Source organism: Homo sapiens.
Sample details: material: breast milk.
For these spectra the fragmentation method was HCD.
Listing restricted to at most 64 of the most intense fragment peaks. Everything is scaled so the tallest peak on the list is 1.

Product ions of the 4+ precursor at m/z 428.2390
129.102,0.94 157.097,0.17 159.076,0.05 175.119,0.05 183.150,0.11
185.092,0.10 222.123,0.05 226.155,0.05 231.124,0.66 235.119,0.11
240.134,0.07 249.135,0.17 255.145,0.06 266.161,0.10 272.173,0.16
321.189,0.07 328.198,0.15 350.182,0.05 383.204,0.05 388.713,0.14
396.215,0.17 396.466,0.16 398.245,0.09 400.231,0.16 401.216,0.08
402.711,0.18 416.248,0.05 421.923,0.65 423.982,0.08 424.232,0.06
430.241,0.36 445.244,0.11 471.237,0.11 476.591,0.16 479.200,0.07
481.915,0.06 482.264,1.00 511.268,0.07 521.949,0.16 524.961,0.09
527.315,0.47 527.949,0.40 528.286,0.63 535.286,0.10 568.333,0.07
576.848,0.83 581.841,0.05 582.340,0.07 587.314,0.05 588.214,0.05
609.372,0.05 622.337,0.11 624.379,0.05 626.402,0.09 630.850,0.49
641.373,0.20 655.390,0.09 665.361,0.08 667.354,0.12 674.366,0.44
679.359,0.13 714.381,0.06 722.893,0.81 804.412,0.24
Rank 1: KHPSPRTQHIQQPR [0.99]
Mods: none | Monoisotopic mass: 1708.9234 Da | Protein match: Death-associated protein 1 (DAP, P51397) | Stretches of unproven order: P5-H9
Annotation:
* 157.097 = int. PS-CO
* 175.119 = y1
* 185.092 = int. PS
* 235.119 = int. HP
* 249.135 = b2-NH3
* 255.145 = y2-NH3
* 266.161 = b2
* 272.173 = y2
* 321.189 = y5(2+)
* 383.204 = y3-NH3
* 396.215 = y13(4+)
* 396.466 = y13(4+) M+1
* 400.231 = y3
* 423.982 = parent-NH3(4+)
* 424.232 = parent-NH3(4+) M+1
* 482.264 = y12(3+)
* 527.949 = y13(3+)
* 528.286 = y4
* 535.286 = b9(2+)
* 622.337 = y10-NH3(2+)
* 630.850 = y10(2+)
* 641.373 = y5
* 665.361 = y11-H2O(2+)
* 667.354 = int. PSPRTQ
* 674.366 = y11(2+)
* 714.381 = y12-NH3(2+)
* 722.893 = y12(2+)